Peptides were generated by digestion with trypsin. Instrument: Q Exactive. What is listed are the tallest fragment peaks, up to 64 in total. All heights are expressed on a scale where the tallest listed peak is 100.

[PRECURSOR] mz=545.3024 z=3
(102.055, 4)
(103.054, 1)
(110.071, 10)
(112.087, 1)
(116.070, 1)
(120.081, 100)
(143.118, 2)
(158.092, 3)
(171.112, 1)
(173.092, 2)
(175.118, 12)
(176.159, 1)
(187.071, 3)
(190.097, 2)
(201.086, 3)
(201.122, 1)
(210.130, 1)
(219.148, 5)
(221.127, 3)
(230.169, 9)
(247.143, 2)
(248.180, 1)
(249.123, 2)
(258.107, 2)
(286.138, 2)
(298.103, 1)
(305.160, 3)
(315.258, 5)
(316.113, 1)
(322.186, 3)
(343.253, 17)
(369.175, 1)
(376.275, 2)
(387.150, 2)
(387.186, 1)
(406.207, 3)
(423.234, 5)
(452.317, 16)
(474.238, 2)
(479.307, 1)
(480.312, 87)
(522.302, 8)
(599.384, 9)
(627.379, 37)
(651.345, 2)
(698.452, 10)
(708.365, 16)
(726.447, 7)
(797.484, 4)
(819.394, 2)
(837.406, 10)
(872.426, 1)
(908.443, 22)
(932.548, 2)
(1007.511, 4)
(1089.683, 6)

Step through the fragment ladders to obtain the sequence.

Precursor (3+) at m/z 545.3024: neutral mass 1632.885 Da.

Stepping through the y ions from the C-terminus, beginning from water plus a proton (19.018):
y1 175.118: +156.100 = R
y2 322.186: +147.068 = F
y3 423.234: +101.048 = T
y4 522.302: +99.068 = V
y5 651.345: +129.043 = E
y6 708.365: +57.020 = G
y7 837.406: +129.041 = E
y8 908.443: +71.037 = A
y9 1007.511: +99.068 = V
Step from the final y ion to the whole peptide (MH+): 626.38 = an unread stretch

Reading the b ions from the N-terminus, with a proton (1.007) as the start:
b1 343.253: +342.246 = L/I with the terminal +229.16
b2 480.312: +137.059 = H
b3 627.379: +147.067 = F
b4 726.447: +99.068 = V
b5 797.484: +71.037 = A

Record: peptide [+229.1629]-IHFVAEGEVTFR, matched; mass 1632.883 Da, calculated. The steps do not tell L from I, so the letters chosen there are not shown by the ladders.

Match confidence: 0.99
Identified fragments: 102.055 is immonium E; 110.071 is immonium H; 112.087 is immonium R-NH3; 120.081 is immonium F; 143.118 is internal-VA-CO; 158.092 is y1-NH3; 171.112 is internal-VA; 173.092 is internal-AE-CO; 175.118 is y1; 187.071 is internal-EG; 201.086 is internal-AE; 201.122 is internal-VT; 219.148 is internal-FV-CO; 221.127 is internal-TF-CO; 230.169 is whole tag; 247.143 is internal-FV; 249.123 is internal-TF; 258.107 is internal-AEG; 286.138 is internal-GEV; 298.103 is internal-EGE-H2O; 305.160 is y2-NH3; 315.258 is a1; 316.113 is internal-EGE; 322.186 is y2; 343.253 is b1; 387.150 is internal-AEGE; 387.186 is internal-GEVT; 406.207 is y3-NH3; 423.234 is y3; 452.317 is a2; 480.312 is b2; 522.302 is y4; 599.384 is a3; 627.379 is b3; 651.345 is y5; 698.452 is a4; 708.365 is y6; 726.447 is b4; 797.484 is b5; 819.394 is y7-H2O; 837.406 is y7; 908.443 is y8; 1007.511 is y9